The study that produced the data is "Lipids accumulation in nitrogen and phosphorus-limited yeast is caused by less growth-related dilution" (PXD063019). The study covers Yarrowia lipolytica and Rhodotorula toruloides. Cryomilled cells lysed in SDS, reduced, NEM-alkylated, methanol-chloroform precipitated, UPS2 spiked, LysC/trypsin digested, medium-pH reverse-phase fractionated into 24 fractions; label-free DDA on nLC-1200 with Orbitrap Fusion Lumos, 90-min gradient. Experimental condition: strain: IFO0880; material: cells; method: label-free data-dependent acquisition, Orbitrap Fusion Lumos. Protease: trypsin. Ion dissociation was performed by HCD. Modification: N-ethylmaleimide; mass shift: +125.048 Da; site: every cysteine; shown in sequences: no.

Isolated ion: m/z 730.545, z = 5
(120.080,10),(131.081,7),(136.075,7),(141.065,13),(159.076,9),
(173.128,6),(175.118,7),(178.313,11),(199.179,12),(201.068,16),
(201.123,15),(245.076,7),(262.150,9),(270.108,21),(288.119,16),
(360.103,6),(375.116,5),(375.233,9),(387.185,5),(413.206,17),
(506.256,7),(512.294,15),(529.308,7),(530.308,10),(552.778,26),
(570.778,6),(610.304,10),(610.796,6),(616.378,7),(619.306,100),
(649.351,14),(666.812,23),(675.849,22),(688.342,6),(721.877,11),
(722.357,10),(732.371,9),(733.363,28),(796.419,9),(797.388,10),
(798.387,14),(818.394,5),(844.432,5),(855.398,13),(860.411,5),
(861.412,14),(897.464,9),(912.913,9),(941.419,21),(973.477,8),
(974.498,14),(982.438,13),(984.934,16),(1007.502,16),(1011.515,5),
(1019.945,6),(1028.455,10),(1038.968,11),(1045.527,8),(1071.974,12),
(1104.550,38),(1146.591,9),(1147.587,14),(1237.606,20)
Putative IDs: {"GTEVDGSSTVHLPLLSSSGDDEDLPENTFHHLSR": "near certain"}
Modified residues: none
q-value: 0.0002
Measured neutral mass: 3647.689 Da
Peak assignments: {"y1 +R": 175.118, "y2 +S": 262.150, "y3 +L": 375.233, "y4 +H": 512.294, "y5 +H": 649.351, "y6 +F": 796.419, "y7 +T": 897.464, "y8 +N": 1011.515, "y8 2+": 506.256, "y9 2+ +E": 570.778, "y10 +P": 1237.606, "y10 2+": 619.306, "y10 3+": 413.206, "y11 2+ +L": 675.849, "y12 2+ +D": 733.363, "y14 2+ +DE": 855.398, "y15 2+ +D": 912.913, "y16 2+ +G": 941.419, "y17 2+ +S": 984.934, "y18 2+ +S": 1028.455, "y19 2+ +S": 1071.974, "y23 3+": 860.411, "b2 +GT": 159.076, "b3 +E": 288.119, "b4 +V": 387.185, "y10-H2O 2+": 610.304, "y10-NH3 2+": 610.796, "y18-NH3 2+": 1019.945, "b2-H2O": 141.065, "b3-H2O": 270.108, "b14-H2O 2+": 688.342, "a2": 131.081, "internal-TV-CO": 173.128, "internal-TV": 201.123, "internal-DE": 245.076, "internal-DDE": 360.103, "internal-SGDD": 375.116, "immonium F": 120.080}